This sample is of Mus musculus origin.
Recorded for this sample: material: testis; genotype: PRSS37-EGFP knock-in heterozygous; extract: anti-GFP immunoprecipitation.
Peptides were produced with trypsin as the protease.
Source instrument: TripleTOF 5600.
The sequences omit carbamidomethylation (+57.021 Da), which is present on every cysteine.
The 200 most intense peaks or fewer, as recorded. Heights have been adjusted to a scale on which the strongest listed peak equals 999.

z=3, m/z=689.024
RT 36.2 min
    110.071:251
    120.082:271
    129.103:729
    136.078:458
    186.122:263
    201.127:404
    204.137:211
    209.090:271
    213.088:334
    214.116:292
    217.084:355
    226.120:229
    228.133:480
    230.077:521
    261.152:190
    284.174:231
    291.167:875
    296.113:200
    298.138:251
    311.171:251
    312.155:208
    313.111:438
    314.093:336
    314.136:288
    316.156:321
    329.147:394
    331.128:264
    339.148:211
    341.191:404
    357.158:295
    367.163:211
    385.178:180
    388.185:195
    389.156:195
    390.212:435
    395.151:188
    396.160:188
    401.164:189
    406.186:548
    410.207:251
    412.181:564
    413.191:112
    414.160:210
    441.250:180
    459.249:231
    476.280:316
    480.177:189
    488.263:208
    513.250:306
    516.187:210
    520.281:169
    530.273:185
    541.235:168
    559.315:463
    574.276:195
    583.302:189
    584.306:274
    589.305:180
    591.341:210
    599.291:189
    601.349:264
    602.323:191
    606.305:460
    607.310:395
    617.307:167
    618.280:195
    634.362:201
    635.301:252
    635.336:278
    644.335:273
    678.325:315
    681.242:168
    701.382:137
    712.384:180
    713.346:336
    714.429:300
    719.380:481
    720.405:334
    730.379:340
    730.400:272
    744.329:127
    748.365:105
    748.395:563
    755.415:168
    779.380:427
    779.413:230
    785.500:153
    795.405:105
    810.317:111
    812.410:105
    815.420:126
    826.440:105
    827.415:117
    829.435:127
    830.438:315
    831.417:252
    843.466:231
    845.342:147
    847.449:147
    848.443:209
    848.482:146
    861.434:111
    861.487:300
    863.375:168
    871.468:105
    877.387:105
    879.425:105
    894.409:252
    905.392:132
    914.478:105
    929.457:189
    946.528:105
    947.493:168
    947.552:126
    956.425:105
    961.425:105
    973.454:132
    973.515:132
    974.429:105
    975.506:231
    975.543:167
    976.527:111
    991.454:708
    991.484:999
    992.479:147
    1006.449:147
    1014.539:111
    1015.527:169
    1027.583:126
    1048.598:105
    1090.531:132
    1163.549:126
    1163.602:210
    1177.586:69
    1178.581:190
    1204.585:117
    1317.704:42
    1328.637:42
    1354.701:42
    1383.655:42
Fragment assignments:
ion	m/z
y4	476.280
y6	678.325
y7	779.380
y8	894.409
y9	991.454
y10	1090.531
y11	1204.585
b3	390.212
b6	635.301
b7	748.395
b8	861.487
b9	975.506
b9^2+	488.263
b15^2+	795.405
y1-H2O	129.103
y4-NH3	459.249
y5-NH3	574.276
y8-NH3	877.387
y9-H2O	973.454
y9-NH3	974.429
b2-NH3	226.120
b6-H2O	617.307
b6-NH3	618.280
b7-H2O	730.379
b8-H2O	843.466
b12-NH3^2+	635.336
a7	720.405
immonium F	120.082
Peptide candidates:
  NKFSGTILNVPDTSDNSKK - very likely, 90%
Calculated monoisotopic mass: 2064.0487 Da
Bonds covered: 10 of 18
Observed mass: 2064.050 Da